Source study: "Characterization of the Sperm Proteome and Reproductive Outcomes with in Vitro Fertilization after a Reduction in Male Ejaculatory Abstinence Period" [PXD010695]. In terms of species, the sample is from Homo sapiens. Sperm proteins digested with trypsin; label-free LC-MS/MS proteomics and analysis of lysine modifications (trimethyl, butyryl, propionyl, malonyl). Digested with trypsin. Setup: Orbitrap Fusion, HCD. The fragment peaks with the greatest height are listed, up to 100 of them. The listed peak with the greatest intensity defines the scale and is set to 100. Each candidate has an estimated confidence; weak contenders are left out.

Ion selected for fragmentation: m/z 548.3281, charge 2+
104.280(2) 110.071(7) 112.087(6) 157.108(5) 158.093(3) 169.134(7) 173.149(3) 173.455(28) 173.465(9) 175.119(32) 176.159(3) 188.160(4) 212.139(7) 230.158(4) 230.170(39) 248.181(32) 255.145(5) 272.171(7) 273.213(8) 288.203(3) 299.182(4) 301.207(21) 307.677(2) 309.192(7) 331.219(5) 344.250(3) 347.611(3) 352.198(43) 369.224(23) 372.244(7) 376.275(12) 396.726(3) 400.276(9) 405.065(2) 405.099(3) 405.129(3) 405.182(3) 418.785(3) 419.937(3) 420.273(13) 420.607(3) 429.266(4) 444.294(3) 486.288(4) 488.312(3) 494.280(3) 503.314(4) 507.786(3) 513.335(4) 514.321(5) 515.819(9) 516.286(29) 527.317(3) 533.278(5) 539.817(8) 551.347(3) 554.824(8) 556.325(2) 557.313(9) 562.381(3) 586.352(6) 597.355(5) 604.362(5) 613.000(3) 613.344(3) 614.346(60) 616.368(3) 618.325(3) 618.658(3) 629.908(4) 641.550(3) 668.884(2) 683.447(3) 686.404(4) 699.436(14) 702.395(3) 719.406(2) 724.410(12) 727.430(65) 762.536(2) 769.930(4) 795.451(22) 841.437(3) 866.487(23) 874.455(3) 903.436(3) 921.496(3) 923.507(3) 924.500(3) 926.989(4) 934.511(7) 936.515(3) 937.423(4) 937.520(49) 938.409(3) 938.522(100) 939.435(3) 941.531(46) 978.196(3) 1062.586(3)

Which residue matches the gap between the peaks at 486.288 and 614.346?
The separation is 128.058, consistent with glutamine (Q) at residue mass 128.059.

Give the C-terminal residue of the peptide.
Arginine, R.

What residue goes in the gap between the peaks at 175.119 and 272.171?
The residue matching the gap of 97.052 is proline (P), residue mass 97.053.

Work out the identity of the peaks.
112.087 is imm. R-17, 157.108 is y1-18, 158.093 is y1-17, 175.119 is y1, 230.170 is tag ion, 255.145 is y2-17, 272.171 is y2, 273.213 is a1, 301.207 is b1, 344.250 is a2, 352.198 is y3-17, 369.224 is y3, 372.244 is b2, 429.266 is b3, 486.288 is b4, 539.817 is p-17^2, 586.352 is a5, 614.346 is b5, 699.436 is a6, 724.410 is y7, 727.430 is b6, 795.451 is y8

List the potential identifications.
(+229.16)-AAGGQLPPR 0.99

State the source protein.
Leucine-rich repeat-containing protein 47 (LRRC47, Q8N1G4), residues 37 to 45.

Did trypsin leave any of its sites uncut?
It has none.

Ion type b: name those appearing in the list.
b1, b2, b3, b4, b5 and b6.

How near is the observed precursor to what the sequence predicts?
The error is +1.6 ppm, given a calculated m/z of 548.3272.